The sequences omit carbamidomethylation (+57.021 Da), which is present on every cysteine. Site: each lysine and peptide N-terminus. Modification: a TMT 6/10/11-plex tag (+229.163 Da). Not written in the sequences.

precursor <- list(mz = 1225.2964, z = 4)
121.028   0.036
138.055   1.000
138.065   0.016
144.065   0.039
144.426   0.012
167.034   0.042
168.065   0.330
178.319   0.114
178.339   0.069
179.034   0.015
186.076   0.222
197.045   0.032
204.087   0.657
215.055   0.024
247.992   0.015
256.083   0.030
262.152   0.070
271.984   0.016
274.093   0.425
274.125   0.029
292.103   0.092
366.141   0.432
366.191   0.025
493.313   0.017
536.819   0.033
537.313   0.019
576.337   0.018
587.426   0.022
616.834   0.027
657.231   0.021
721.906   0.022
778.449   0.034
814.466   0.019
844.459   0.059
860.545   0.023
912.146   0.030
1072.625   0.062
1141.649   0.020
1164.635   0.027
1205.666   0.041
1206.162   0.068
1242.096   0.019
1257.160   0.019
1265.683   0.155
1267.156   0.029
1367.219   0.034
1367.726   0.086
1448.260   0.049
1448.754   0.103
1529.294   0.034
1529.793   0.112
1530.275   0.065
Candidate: KLCPDCPLLAPLN(+2569.90)DSR via the M+1 peak
Probability correct: 0.90
PTMs: an N-glycan of composition HexNAc5Hex6NeuAc2 on N13 | Molecular formula: C193[13C]8H332N32[15N]2O100S2 | Theoretical neutral mass: 4896.1589 Da | Bonds covered: 7 of 15 | Species: Bos taurus | Order not shown by the fragments: L2-C3, P4-D5, P7-L8, A10-D14, S15-R16
Matched peaks: y2 +SR 262.152; b1 +K 587.426; b3 +LC 860.545; b5 +PD 1072.625; b5++ 536.819; b6++ +C 616.834; b8++ +PL 721.906; b9++ +L 778.449; HexNAc fragment 138.055; HexNAc fragment 144.065; HexNAc-2H2O 168.065; HexNAc-H2O 186.076; HexNAc 204.087; NeuAc-H2O 274.093; NeuAc 292.103; HexHexNAc 366.141; HexHexNAcNeuAc 657.231; Y1++ 1265.683; Y2++ 1367.219; Y3++ 1448.260; Y4++ 1529.294; internal LC 274.125; Y2++ 13C 1367.726; Y3++ 13C 1448.754; Y4++ 13C 1529.793

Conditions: The sample was taken from Homo sapiens. Experimental condition: material: cultured cells. The digest was prepared with trypsin. The fragmentation method was HCD, and the measurements were made on Orbitrap Fusion Lumos.